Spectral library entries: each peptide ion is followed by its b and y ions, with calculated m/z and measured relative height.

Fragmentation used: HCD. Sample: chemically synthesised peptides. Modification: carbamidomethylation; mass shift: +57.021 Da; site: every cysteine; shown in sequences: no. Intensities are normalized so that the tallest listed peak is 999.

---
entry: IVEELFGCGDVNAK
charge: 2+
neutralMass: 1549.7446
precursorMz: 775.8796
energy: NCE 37
mz: [213.16, 820.36, 332.19, 431.26, 967.43, 342.20, 471.24, 603.31, 218.15, 763.34, 147.11, 1080.51, 546.29, 1338.60, 1209.56, 382.17, 584.33, 484.22, 1437.67]
ab: [999, 822, 729, 519, 518, 389, 363, 316, 225, 217, 168, 156, 108, 83, 74, 28, 27, 20, 8]
assignment: ["b2", "y8", "y3", "y4", "y9", "b3", "b4", "y6", "y2", "y7", "y1", "y10", "y5", "y12", "y11", "y7²⁺", "b5", "y9²⁺", "y13"]

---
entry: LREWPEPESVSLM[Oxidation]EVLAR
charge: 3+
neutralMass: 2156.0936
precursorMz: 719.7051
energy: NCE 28
mz: [811.41, 934.50, 734.39, 585.31, 673.85, 587.35, 847.47, 359.24, 1120.60, 246.16, 1037.51, 1124.54, 458.31, 1223.61, 562.77, 175.12, 1033.57, 467.75, 655.82, 424.24, 367.70, 406.21, 1346.70, 1310.64, 454.73, 519.26, 341.69, 399.24, 682.37, 850.40, 1249.65, 517.29, 612.31, 785.88, 786.90, 1423.72, 899.94, 270.19, 625.33, 712.36, 908.46, 956.48, 1475.74, 1022.51]
ab: [999, 658, 460, 276, 275, 264, 225, 189, 172, 166, 163, 159, 148, 147, 117, 110, 95, 90, 90, 87, 83, 63, 61, 57, 55, 50, 43, 41, 36, 33, 32, 29, 28, 27, 26, 24, 20, 16, 14, 13, 13, 11, 10, 8]
assignment: ["b6", "y8", "y6", "b4", "y12²⁺", "y5", "y7", "y3", "y10", "y2", "b8", "b9", "y4", "b10", "b9²⁺", "y1", "y9", "y8²⁺", "b11²⁺", "y7²⁺", "y6²⁺", "b6²⁺", "y12", "b11", "b7²⁺", "b8²⁺", "b5²⁺", "b3", "b5", "b14²⁺", "y11", "y9²⁺", "b10²⁺", "b13²⁺", "y14²⁺", "b12", "b15²⁺", "b2", "y11²⁺", "b12²⁺", "b7", "b16²⁺", "y13", "y17²⁺"]

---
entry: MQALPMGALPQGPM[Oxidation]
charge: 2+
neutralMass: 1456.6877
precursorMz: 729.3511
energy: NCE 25
mz: [545.24, 331.14, 263.11, 1014.47, 320.13, 729.36, 658.32, 913.46, 444.23, 800.38, 260.11, 166.05, 1138.57, 672.32, 786.38, 541.28, 448.19, 1127.56]
ab: [999, 509, 393, 387, 360, 346, 223, 222, 202, 175, 137, 104, 40, 37, 34, 32, 26, 16]
assignment: ["y5", "b3", "y2", "y10", "y3", "y7", "y6", "b9", "b4", "b8", "b2", "y1", "b11", "b6", "y8", "b5", "y4", "y11"]

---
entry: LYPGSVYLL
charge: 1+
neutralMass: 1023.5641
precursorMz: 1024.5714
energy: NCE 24
mz: [748.42, 617.33, 893.48, 780.39, 911.49, 518.26, 277.15, 408.25, 507.32, 431.23]
ab: [999, 271, 261, 174, 28, 20, 13, 9, 7, 7]
assignment: ["y7", "b6", "b8", "b7", "y8", "b5", "b2", "y3", "y4", "b4"]

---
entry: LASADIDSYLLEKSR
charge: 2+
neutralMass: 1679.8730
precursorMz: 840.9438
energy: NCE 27
mz: [748.88, 1110.58, 175.12, 995.55, 784.40, 458.22, 705.37, 1223.66, 185.13, 632.37, 390.25, 272.16, 1338.69, 612.34]
ab: [999, 827, 613, 581, 397, 332, 202, 170, 161, 156, 145, 130, 129, 121]
assignment: ["y13²⁺", "y9", "y1", "y8", "y14²⁺", "b5", "y12²⁺", "y10", "b2", "y5", "y3", "b3", "y11", "y10²⁺"]

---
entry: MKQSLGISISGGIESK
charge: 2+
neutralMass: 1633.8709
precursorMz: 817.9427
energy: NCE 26
mz: [1047.57, 877.46, 758.42, 588.32, 677.35, 1247.68, 260.14, 388.20, 958.54, 990.55, 1160.65, 752.42, 234.14, 645.34, 590.31, 147.11, 1401.74, 1375.74]
ab: [999, 567, 415, 386, 375, 356, 307, 293, 148, 144, 143, 130, 121, 120, 116, 106, 99, 95]
assignment: ["y11", "y9", "b7", "b5", "y7", "y13", "b2", "b3", "b9", "y10", "y12", "y15²⁺", "y2", "b6", "y6", "y1", "b14", "y14"]

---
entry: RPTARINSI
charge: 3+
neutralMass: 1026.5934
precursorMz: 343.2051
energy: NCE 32
mz: [291.68, 405.24, 448.76, 426.25, 132.10, 348.22, 254.16, 219.13, 355.21, 809.47]
ab: [999, 768, 589, 563, 541, 179, 175, 132, 122, 116]
assignment: ["b5²⁺", "b7²⁺", "b8²⁺", "b4", "y1", "b6²⁺", "b2", "y2", "b3", "b7"]

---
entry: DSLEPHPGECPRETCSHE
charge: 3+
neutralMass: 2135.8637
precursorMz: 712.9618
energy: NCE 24
mz: [846.85, 729.79, 445.19, 679.30, 316.15, 911.37, 798.32, 148.06, 588.23, 203.07, 926.88, 417.19, 285.12]
ab: [999, 699, 161, 132, 115, 110, 101, 72, 57, 46, 43, 40, 38]
assignment: ["y14²⁺", "y12²⁺", "b4", "b6", "b3", "y15²⁺", "y13²⁺", "y1", "y9²⁺", "b2", "b16²⁺", "b8²⁺", "y2"]

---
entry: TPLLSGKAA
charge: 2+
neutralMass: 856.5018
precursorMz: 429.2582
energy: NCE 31
mz: [546.32, 433.24, 659.41, 199.11, 312.19, 378.73, 346.21, 289.19, 161.09]
ab: [999, 899, 720, 611, 589, 543, 292, 258, 258]
assignment: ["y6", "y5", "y7", "b2", "b3", "y8²⁺", "y4", "y3", "y2"]

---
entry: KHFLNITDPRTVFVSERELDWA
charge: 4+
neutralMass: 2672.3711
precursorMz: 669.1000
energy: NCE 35
mz: [852.94, 969.52, 266.16, 276.13, 640.36, 413.23, 526.31, 785.43, 753.44, 800.09, 485.26, 1005.46, 711.90, 960.98, 523.96, 918.43, 377.22, 427.75, 320.68, 391.16]
ab: [999, 744, 263, 212, 170, 160, 139, 126, 122, 98, 90, 79, 54, 50, 48, 44, 43, 29, 27, 16]
assignment: ["y14²⁺", "b8", "b2", "y2", "b5", "b3", "b4", "b13²⁺", "b6", "b20³⁺", "b8²⁺", "y8", "b12²⁺", "y16²⁺", "b13³⁺", "y7", "b6²⁺", "b7²⁺", "b5²⁺", "y3"]